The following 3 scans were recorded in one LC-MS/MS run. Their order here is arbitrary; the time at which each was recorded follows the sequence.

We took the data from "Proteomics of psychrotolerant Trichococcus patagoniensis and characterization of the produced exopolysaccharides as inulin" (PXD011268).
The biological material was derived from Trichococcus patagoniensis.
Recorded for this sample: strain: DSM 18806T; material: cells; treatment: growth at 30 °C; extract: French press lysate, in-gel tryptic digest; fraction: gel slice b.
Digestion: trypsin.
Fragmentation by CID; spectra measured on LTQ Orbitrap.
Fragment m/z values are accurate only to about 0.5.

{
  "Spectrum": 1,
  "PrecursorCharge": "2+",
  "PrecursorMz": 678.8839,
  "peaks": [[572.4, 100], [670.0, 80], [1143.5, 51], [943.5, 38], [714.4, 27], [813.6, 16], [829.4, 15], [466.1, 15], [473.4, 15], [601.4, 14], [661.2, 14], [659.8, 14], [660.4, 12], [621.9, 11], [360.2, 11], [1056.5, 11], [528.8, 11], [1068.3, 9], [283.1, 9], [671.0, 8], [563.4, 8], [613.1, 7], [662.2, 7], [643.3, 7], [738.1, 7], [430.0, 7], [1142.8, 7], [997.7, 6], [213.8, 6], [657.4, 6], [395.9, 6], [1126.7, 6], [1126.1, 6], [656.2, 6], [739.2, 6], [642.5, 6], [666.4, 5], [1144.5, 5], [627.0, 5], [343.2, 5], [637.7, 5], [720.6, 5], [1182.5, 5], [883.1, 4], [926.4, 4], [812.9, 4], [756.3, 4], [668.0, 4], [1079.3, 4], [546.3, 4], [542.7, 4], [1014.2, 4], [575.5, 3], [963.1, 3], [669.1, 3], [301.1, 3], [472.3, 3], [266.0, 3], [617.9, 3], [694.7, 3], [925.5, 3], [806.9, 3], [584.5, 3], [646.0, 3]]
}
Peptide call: NVSINDIKLANR
Posterior probability: 99%
Labelled peaks:
m/z 360.2: y3
m/z 473.4: y4
m/z 601.4: y5
m/z 714.4: y6
m/z 829.4: y7
m/z 943.5: y8
m/z 472.3: y8++
m/z 1056.5: y9
m/z 528.8: y9++
m/z 1143.5: y10
m/z 572.4: y10++
m/z 621.9: y11++
m/z 301.1: b3
m/z 643.3: b6
m/z 756.3: b7
m/z 997.7: b9
m/z 1068.3: b10
m/z 1182.5: b11
m/z 925.5: y8-H2O
m/z 926.4: y8-NH3
m/z 283.1: b3-H2O
m/z 670.0: precursor-H2O++
m/z 1144.5: y10 M+1
Retention time: 26.1 min

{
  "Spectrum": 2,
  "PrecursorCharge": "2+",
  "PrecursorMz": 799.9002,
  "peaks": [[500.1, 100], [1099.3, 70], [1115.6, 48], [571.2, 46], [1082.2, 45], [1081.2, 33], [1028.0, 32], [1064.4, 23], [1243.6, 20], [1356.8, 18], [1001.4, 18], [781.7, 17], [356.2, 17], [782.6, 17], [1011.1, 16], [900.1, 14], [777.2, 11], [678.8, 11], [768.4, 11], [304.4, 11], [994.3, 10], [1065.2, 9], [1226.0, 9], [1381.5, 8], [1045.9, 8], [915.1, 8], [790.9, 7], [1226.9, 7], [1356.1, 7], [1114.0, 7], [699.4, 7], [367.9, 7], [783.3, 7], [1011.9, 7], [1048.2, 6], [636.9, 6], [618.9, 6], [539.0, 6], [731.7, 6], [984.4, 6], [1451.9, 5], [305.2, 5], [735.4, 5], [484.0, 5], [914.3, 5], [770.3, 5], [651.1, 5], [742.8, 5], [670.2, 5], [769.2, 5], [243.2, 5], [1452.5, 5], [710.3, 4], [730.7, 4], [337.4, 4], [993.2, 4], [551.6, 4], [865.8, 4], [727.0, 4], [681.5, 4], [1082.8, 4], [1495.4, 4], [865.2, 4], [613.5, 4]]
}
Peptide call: NQLQNSNTQAPGQAK
Posterior probability: 99%
Labelled peaks:
m/z 500.1: y5
m/z 571.2: y6
m/z 699.4: y7
m/z 914.3: y9
m/z 1001.4: y10
m/z 1115.6: y11
m/z 1243.6: y12
m/z 1356.8: y13
m/z 678.8: y13++
m/z 742.8: y14++
m/z 356.2: b3
m/z 484.0: b4
m/z 900.1: b8
m/z 1099.3: b10
m/z 1381.5: b13
m/z 1452.5: b14
m/z 783.3: y8-NH3
m/z 984.4: y10-NH3
m/z 1081.2: b10-H2O
m/z 790.9: precursor-H2O++
Retention time: 9.9 min

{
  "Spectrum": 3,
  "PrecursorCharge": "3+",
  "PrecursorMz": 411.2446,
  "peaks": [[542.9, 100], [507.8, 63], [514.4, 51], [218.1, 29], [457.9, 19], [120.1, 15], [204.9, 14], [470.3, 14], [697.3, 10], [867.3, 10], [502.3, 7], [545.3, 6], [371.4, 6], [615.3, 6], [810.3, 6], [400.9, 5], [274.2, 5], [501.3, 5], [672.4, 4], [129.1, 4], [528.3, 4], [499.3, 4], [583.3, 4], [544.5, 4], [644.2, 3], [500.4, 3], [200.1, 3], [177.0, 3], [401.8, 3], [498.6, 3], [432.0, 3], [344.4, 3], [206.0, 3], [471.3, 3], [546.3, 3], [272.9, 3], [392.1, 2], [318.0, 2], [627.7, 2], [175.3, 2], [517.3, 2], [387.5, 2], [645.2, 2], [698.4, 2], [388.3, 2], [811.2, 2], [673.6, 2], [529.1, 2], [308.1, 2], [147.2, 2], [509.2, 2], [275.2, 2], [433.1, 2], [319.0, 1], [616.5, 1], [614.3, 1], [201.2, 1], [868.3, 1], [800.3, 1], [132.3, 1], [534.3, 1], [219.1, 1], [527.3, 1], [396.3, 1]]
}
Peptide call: FGLNIVRVDAK
Posterior probability: 99%
Labelled peaks:
m/z 218.1: y2
m/z 344.4: y6++
m/z 457.9: y8++
m/z 514.4: y9++
m/z 542.9: y10++
m/z 204.9: b2
m/z 545.3: b5
m/z 644.2: b6
m/z 507.8: b9++
m/z 200.1: y2-H2O
m/z 177.0: a2
m/z 120.1: imm F
m/z 546.3: b5 M+1
Retention time: 31.8 min